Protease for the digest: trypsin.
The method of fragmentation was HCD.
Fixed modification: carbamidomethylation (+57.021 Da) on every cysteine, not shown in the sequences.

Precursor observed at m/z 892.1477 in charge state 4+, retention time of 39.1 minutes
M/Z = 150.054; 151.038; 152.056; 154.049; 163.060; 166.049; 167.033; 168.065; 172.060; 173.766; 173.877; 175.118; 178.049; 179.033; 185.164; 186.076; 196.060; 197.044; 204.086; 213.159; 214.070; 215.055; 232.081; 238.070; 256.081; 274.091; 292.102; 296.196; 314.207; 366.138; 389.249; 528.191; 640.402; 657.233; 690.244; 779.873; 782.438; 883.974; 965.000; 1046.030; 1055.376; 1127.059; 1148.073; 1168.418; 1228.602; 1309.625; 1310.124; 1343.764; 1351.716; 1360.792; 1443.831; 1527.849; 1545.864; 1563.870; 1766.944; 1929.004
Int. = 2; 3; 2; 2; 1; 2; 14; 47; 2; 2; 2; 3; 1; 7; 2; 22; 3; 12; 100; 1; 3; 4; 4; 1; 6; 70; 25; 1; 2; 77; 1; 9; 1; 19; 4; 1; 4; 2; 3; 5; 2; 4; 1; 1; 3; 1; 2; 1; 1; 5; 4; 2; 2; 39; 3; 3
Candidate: VITVQVAN[+2204.7724]FTLR
Estimated confidence: highly likely
Modifications: an N-glycan of composition HexNAc4Hex5NeuAc2 on N8
Formula: C146H241N23O78
Precursor mass error: +0.5 ppm
Intensity explained: 82%
Bond coverage: 5 of 11
Neutral mass: 3564.562 Da
Marked peaks:
168.07: ox HexNAc-2H2O
175.12: y1+
185.16: a2+
186.08: ox HexNAc-H2O
204.09: ox HexNAc
213.16: b2+
274.09: ox NeuAc-H2O
292.10: ox NeuAc
296.20: b3-H2O+
314.21: b3+
366.14: ox HexHexNAc
389.25: y3+
528.19: ox Hex2HexNAc
640.40: b6+
657.23: ox HexHexNAcNeuAc
782.44: Y1++
883.97: Y2++
965.00: Y3++
1046.03: Y4++
1127.06: Y5++
1360.79: Y0+
1563.87: Y1+
1766.94: Y2+
1929.00: Y3+